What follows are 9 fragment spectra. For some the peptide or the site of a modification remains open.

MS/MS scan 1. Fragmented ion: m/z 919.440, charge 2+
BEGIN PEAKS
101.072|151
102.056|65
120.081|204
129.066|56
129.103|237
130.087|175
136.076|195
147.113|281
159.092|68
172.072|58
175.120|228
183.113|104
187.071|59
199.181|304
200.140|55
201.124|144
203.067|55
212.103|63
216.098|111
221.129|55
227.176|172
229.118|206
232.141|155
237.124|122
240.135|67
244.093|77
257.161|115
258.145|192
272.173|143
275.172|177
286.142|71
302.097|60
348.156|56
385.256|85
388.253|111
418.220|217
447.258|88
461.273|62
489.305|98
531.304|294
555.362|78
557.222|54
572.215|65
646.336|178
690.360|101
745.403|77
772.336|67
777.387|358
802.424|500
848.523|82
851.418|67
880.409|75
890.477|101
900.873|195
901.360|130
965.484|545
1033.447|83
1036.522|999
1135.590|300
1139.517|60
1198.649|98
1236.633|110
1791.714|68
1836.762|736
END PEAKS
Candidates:
1) NLGDALDSSNSM(ox)QTIQK, probability 80%
What each peak is: 101.072: immonium Q | 129.103: y1-H2O | 130.087: y1-NH3 | 147.113: y1 | 200.140: a2 | 257.161: a3 | 258.145: y2-NH3 | 275.172: y2 | 388.253: y3 | 489.305: y4 | 851.418: y7 | 965.484: y8 | 1139.517: y10

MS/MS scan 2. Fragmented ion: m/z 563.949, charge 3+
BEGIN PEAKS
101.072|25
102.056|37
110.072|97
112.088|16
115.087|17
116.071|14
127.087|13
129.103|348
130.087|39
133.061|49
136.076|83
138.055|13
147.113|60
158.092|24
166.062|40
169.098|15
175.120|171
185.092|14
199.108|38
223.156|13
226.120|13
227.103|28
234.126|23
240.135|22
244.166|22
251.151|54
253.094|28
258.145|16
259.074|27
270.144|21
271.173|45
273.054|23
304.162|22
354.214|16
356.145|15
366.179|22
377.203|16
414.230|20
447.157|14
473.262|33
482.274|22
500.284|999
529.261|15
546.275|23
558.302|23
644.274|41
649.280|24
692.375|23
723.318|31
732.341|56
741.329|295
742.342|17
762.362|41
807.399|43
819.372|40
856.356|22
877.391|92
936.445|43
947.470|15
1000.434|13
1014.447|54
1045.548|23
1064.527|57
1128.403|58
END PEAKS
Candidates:
1) KGDIDNVKSPEETEK as its M+1 isotope, probability 85%
What each peak is: 102.056: immonium E | 129.103: y1-H2O | 130.087: y1-NH3 | 147.113: y1 | 169.098: b2-NH3 | 199.108: b4-NH3 2+ | 258.145: y2-H2O | 377.203: y3 | 529.261: b5 | 732.341: y6 | 819.372: y7 | 947.470: y8

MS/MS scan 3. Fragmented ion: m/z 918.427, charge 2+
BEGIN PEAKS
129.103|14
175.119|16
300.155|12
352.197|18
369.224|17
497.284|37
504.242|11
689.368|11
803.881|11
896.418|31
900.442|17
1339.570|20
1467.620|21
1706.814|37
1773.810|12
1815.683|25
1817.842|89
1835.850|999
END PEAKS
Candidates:
1) EAAGTTAAAGTGGATEQPPR plus a sodium ion in place of a proton (+21.982 Da), site not determined, probability 40%
What each peak is: 175.119: y1 | 352.197: y3-NH3 | 369.224: y3 | 497.284: y4 | 1339.570: b16 | 1467.620: b17 | 1706.814: y19 | 1835.850: p

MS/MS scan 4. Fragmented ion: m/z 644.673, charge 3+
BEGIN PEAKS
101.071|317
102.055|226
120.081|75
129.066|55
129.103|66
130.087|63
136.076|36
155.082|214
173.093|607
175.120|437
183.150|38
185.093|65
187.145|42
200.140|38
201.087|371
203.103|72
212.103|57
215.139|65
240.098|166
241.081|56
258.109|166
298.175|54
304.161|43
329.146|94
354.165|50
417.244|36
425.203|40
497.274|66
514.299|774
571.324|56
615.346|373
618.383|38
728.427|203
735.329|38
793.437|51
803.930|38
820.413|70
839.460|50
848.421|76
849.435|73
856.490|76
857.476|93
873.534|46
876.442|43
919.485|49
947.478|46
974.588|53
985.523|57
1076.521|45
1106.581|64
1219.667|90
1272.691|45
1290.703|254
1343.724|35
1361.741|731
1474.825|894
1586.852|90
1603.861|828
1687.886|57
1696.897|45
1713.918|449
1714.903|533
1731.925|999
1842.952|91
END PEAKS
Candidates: no peptide assigned

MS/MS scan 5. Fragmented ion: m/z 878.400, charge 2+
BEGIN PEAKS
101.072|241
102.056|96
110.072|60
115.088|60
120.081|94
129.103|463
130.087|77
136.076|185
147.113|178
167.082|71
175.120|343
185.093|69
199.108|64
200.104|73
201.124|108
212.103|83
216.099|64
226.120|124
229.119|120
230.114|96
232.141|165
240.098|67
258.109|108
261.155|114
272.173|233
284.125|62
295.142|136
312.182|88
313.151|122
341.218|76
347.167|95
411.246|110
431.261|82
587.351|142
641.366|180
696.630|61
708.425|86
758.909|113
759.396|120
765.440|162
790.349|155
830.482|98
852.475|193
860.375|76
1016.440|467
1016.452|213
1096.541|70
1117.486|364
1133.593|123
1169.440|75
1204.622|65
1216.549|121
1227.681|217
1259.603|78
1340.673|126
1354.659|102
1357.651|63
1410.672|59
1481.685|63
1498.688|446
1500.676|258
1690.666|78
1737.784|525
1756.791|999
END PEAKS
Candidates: no confident match

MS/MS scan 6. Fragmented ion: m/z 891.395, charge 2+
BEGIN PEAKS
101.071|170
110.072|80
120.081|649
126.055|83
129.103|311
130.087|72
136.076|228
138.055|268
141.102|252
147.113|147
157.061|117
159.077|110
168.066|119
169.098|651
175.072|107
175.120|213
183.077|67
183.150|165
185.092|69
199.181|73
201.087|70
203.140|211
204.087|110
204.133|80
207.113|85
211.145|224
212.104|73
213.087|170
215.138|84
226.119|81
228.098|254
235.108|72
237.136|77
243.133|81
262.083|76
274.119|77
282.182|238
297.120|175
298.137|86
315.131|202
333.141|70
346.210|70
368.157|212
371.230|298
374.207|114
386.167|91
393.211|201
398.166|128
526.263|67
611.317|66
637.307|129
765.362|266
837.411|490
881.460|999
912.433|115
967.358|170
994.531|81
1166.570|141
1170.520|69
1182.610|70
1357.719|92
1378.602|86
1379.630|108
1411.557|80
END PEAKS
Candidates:
1) SSASAPDVDDPEAFPALA and a sodium ion in place of a proton (+21.982 Da), position not fixed by the fragments, probability 40%
What each peak is: 120.081: immonium F | 157.061: b2-H2O | 175.072: b2 | 203.140: y2 | 228.098: b3-H2O | 282.182: int(PAL) | 298.137: int(PEA) | 315.131: b4-H2O | 333.141: b4 | 371.230: y4 | 386.167: b5-H2O | 912.433: y9-H2O | 967.358: b10 | 1378.602: y13 | 1411.557: b14

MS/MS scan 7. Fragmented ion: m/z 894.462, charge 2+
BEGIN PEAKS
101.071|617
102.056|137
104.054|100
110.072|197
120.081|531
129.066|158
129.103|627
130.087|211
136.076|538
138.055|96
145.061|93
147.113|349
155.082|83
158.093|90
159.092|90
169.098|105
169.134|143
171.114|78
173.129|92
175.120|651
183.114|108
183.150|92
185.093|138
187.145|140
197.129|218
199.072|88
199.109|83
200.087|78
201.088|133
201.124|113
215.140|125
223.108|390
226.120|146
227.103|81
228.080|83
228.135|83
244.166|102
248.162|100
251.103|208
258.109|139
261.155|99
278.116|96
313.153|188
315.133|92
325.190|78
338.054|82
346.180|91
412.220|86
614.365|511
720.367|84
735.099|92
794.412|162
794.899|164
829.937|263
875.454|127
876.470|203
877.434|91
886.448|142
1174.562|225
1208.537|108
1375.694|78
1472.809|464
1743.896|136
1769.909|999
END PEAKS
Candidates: no reliable match

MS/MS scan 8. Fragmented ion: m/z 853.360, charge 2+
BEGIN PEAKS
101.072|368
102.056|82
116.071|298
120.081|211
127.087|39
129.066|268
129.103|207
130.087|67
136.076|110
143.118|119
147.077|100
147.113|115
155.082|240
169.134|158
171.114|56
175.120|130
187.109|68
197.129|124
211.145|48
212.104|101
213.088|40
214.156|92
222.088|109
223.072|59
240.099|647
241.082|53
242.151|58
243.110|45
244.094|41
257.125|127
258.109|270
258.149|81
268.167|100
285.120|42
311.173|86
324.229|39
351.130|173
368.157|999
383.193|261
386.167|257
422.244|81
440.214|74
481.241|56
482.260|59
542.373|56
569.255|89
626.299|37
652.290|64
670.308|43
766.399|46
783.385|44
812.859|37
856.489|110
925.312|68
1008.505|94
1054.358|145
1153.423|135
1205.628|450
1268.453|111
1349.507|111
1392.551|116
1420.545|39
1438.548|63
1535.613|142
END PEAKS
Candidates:
1) GIPGLDVEDDEEGGGGAP + a sodium ion in place of a proton (+21.982 Da) (site open), probability 40%
What each peak is: 102.056: immonium E | 116.071: y1 | 143.118: a2 | 171.114: b2 | 187.109: y2 | 268.167: b3 | 925.312: y10 | 1054.358: y11 | 1153.423: y12 | 1268.453: y13 | 1420.545: y15-H2O | 1438.548: y15 | 1535.613: y16

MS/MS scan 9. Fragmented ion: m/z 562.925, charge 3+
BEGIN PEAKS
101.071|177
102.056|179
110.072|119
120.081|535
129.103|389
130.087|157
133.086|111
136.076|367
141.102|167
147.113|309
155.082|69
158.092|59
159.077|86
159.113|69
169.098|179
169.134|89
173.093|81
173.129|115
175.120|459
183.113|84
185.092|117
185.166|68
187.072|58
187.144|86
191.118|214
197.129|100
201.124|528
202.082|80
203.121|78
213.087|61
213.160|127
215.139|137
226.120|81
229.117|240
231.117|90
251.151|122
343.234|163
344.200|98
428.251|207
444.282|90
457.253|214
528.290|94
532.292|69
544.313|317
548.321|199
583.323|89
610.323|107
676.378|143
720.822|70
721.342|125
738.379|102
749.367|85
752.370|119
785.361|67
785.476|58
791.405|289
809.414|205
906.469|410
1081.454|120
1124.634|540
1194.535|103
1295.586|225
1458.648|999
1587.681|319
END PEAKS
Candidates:
1) VEYTLGEESEAPGQR and a sodium ion in place of a proton (+21.982 Da), position not fixed by the fragments, probability 90%
What each peak is: 101.071: immonium Q | 102.056: immonium E | 136.076: immonium Y | 158.092: y1-NH3 | 175.120: y1 | 201.124: a2 | 226.120: int(APG) | 229.117: b2 | 457.253: y4 | 528.290: y5 | 720.822: y13-H2O 2+ | 1081.454: y10 | 1194.535: y11 | 1295.586: y12 | 1458.648: y13 | 1587.681: y14

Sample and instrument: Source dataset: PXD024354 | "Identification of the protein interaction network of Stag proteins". The sample material stems from Homo sapiens. The protein sample was treated with trypsin for digestion. The instrument was Q Exactive. Fragment peaks have been charge-reduced to 1+ wherever their charge could be determined.